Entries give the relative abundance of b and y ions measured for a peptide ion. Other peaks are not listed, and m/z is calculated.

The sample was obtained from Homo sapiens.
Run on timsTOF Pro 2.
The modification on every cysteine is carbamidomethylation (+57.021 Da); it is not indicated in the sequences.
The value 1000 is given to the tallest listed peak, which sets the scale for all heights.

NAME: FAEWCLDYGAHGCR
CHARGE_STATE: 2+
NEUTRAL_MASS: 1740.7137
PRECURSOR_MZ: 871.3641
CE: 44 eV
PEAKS
335.150 559 (y2) | 348.155 1000 (b3)
392.171 638 (y3) | 529.230 412 (y4)
534.235 378 (b4) | 657.289 706 (y6)
694.265 604 (b5) | 820.352 271 (y7)
922.376 113 (b7) | 935.379 921 (y8)
1048.463 254 (y9) | 1208.494 491 (y10)
1350.557 469 (b11) | 1394.573 305 (y11)
END

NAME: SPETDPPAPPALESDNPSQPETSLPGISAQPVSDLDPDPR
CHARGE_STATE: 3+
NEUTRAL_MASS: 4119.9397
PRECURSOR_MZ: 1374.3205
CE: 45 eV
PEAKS
272.172 423 (y2) | 484.251 599 (y4)
530.209 328 (b5) | 795.352 1000 (b8)
832.418 971 (y16++) | 914.421 234 (y8)
1013.490 423 (y9) | 1047.521 803 (y20++)
1060.495 489 (b11) | 1096.047 431 (y21++)
1110.543 190 (y10) | 1252.119 1000 (y24++)
1309.141 591 (y25++) | 1309.638 649 (y12)
1366.654 671 (y26++) | 1389.653 657 (b14)
1396.670 795 (y13) | 1509.754 336 (y14)
1566.776 599 (y15) | 1618.723 219 (b16)
END

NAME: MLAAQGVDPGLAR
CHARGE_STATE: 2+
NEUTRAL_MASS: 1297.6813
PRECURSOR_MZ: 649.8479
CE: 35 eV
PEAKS
246.156 452 (y2) | 316.169 539 (b3)
387.206 403 (b4) | 416.262 253 (y4)
513.314 1000 (y5) | 515.265 575 (b5)
572.286 498 (b6) | 628.341 457 (y6)
727.410 421 (y7) | 784.431 937 (y8)
786.381 452 (b8) | 912.490 982 (y9)
983.527 339 (y10) | 1054.564 348 (y11)
END

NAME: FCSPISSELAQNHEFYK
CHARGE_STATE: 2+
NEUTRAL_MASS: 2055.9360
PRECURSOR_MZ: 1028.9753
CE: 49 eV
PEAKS
395.138 461 (b3) | 457.245 1000 (y3)
492.191 468 (b4) | 586.287 646 (y4)
605.275 794 (b5) | 723.346 646 (y5)
1021.466 291 (b9) | 1036.485 794 (y8)
1149.569 426 (y9) | 1220.562 631 (b11)
1365.643 71 (y11) | 1452.675 142 (y12)
1600.706 227 (b14)
END

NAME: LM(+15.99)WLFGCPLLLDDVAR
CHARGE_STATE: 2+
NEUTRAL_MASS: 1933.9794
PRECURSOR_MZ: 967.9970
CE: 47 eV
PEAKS
261.127 1000 (b2) | 447.206 444 (b3)
560.290 476 (b4) | 688.362 349 (y6)
801.446 344 (y7) | 1011.583 376 (y9)
1488.788 53 (y13)
END

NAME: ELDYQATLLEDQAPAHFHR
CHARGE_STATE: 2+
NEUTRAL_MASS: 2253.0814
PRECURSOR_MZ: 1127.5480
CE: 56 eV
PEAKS
312.178 677 (y2) | 358.161 464 (b3)
596.305 432 (y4) | 649.283 708 (b5)
720.320 662 (b6) | 764.395 1000 (y6)
821.368 198 (b7) | 835.432 490 (y7)
963.491 47 (y8) | 1078.518 453 (y9)
1207.560 375 (y10) | 1291.605 333 (b11)
1320.644 312 (y11) | 1490.701 109 (b13)
1534.776 365 (y13)
END